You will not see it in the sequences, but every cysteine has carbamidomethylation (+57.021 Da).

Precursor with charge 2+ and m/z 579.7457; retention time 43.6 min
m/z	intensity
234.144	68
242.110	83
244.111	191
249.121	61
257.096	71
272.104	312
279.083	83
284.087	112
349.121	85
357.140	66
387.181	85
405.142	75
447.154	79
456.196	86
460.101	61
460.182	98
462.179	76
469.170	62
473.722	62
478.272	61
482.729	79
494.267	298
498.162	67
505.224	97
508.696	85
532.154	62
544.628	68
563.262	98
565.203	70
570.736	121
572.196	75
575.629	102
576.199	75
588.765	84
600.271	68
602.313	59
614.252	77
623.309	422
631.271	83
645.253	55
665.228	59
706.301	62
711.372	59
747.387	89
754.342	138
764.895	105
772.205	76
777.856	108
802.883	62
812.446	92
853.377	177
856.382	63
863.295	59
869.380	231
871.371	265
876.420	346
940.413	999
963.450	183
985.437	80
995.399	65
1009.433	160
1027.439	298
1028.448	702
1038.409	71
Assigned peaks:
ion	m/z
y4	494.267
y5 +E	623.309
y6 +M	754.342
y7 +D	869.380
y8 +A	940.413
y9 +S	1027.439
b4	405.142
b6 +ME	665.228
y8-CH4SO	876.420
y9-CH4SO	963.450
y9-H2O	1009.433
y9-H2O++	505.224
b3-H2O	272.104
parent-H2O++	570.736
int. ADME	447.154
Peptide: MSADMESIM[Oxidation]K 0.99
Modified residues: oxidation on M9
Mass error: +0.2 ppm
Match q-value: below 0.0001
Protein match: RagB/SusD domain protein (Fjoh_4558, A5FB66)
Organism: Flavobacterium johnsoniae
Precursor neutral mass: 1157.477 Da

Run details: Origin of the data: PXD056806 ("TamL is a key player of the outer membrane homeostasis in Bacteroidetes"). In terms of species, the sample is from Flavobacterium johnsoniae. Sample conditions: medium: CYE medium. Enzyme: trypsin. Instrument used: timsTOF Pro.